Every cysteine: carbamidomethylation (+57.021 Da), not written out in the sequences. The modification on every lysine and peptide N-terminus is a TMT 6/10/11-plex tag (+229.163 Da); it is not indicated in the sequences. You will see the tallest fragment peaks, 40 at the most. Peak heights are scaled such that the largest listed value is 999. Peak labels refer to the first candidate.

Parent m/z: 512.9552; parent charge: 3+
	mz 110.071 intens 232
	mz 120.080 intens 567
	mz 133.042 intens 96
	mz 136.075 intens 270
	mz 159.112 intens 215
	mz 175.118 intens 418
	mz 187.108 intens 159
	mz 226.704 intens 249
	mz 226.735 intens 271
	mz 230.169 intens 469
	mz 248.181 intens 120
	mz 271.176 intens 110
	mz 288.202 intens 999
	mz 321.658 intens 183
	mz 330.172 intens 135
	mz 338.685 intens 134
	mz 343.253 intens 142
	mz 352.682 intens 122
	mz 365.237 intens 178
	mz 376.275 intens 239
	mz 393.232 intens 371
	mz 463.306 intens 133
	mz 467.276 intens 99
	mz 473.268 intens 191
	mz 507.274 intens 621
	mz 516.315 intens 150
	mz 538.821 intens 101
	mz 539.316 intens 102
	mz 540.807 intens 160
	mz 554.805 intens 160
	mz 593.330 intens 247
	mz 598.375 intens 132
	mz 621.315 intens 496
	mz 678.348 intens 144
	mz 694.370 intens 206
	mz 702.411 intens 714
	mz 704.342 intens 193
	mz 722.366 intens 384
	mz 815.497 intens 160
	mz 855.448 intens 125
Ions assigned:
  175.118 y1+
  288.202 y2+
  516.315 y4+
  702.411 y6+
  815.497 y7+
  393.232 b1+
  507.274 b2+
  621.315 b3+
  722.366 b4+
  271.176 y2-NH3+
  365.237 a1+
  694.370 a4+
  159.112 SV-CO internal
  187.108 SV internal
  136.075 immonium Y
  230.169 tag ion
Proposed sequence: YNNTISVLDLR, probability 0.99
Mods: only the fixed ones
Elemental formula: C65[13C]4H114N17[15N]O21
Calculated mass: 1535.8510 Da
Mass error: -4.7 ppm
Matched intensity: 58%
Bonds covered: 8 of 10
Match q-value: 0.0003
Stretches of unproven order: S6-V7, L8-D9

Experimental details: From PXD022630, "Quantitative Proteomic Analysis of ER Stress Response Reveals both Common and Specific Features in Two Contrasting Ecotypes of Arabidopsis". The sample under study is from Arabidopsis thaliana. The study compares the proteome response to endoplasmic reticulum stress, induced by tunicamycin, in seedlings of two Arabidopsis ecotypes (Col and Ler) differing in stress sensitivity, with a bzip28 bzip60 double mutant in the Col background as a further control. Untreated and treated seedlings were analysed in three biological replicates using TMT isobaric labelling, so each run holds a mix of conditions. Recorded for this sample: material: whole seedlings. Protease: trypsin. Acquisition details: instrument Q Exactive, fragmentation HCD.